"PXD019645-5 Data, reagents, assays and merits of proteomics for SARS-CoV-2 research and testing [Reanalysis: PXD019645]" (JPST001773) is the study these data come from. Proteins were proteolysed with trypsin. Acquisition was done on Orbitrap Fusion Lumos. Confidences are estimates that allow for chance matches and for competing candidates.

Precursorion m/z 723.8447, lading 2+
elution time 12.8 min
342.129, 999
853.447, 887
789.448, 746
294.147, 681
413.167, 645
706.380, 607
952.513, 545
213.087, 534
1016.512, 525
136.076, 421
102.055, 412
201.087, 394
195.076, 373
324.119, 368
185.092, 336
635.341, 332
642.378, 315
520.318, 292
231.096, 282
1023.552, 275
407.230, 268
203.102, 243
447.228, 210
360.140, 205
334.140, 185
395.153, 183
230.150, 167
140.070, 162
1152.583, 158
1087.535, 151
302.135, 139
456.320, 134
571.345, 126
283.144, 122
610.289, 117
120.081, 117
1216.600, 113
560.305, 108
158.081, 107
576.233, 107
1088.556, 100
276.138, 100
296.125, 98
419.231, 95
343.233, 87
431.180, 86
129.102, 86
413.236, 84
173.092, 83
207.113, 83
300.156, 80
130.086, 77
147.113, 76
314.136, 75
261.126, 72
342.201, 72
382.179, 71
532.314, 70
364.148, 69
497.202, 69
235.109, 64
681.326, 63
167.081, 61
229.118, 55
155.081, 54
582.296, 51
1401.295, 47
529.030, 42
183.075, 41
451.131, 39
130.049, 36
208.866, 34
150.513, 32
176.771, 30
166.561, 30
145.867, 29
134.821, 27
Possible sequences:
1. ETEAYFADLIM(ox)K (99%)
PTMs: oxidation on M11
Elemental formula: C65H99N13O22S
Calculated monoisotopic mass: 1445.6748 Da
Assigned peaks: 342.129 -> b3-H2O, 853.447 -> y7, 789.448 -> y7-CH4SO, 294.147 -> y2, 413.167 -> b4-H2O, 706.380 -> y6, 952.513 -> y8-CH4SO, 213.087 -> b2-H2O, 1016.512 -> y8, 136.076 -> imm Y, 102.055 -> a1, 201.087 -> EA internal, 635.341 -> y5, 642.378 -> y6-CH4SO, 520.318 -> y4, 231.096 -> b2, 1023.552 -> y9-CH4SO, 407.230 -> y3, 203.102 -> a2, 360.140 -> b3, 334.140 -> FAD internal, 230.150 -> y2-CH4SO, 1087.535 -> y9, 302.135 -> TEA internal, 456.320 -> y4-CH4SO, 571.345 -> y5-CH4SO, 120.081 -> imm F, 1216.600 -> y10, 576.233 -> b5-H2O, 276.138 -> y2-H2O, 343.233 -> y3-CH4SO, 431.180 -> b4, 129.102 -> y1-H2O, 413.236 -> ADLI internal, 173.092 -> EA-CO internal, 207.113 -> AY-CO internal, 300.156 -> ADL internal, 130.086 -> y1-NH3, 147.113 -> y1, 261.126 -> IM(ox) internal, 342.201 -> DLI internal, 382.179 -> AYF internal, 364.148 -> EAY internal, 497.202 -> YFAD internal, 235.109 -> AY internal, 229.118 -> DL internal, 183.075 -> EA-H2O internal